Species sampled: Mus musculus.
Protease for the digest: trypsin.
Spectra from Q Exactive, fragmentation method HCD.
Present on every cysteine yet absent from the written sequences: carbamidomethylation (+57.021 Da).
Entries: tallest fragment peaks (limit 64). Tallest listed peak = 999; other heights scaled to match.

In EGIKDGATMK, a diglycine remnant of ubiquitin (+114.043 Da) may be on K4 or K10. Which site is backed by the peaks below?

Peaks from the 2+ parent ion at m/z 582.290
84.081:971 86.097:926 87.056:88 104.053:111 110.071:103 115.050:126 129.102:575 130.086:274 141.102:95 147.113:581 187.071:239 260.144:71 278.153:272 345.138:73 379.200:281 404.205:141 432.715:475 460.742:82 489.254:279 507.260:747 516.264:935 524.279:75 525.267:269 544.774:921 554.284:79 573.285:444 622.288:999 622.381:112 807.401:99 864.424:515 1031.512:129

The modification is located at K4, i.e. EGIK[+114.0429]DGATMK. Placement on K4 fits y1 at 147.113, y5 at 507.260 and y6 at 622.288; placement on K10 does not.

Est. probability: 0.99
Matched peaks: 147.113 y1; 278.153 y2; 379.200 y3; 507.260 y5; 622.288 y6; 864.424 y7; 432.715 y7^2; 489.254 y8^2; 187.071 b2; 129.102 y1-18; 130.086 y1-17; 260.144 y2-18; 524.279 b4-18; 525.267 b4-17; 573.285 parent-18^2; 345.138 internal-DGAT; 84.081 imm(K-17); 86.097 imm(L/I); 104.053 imm(M)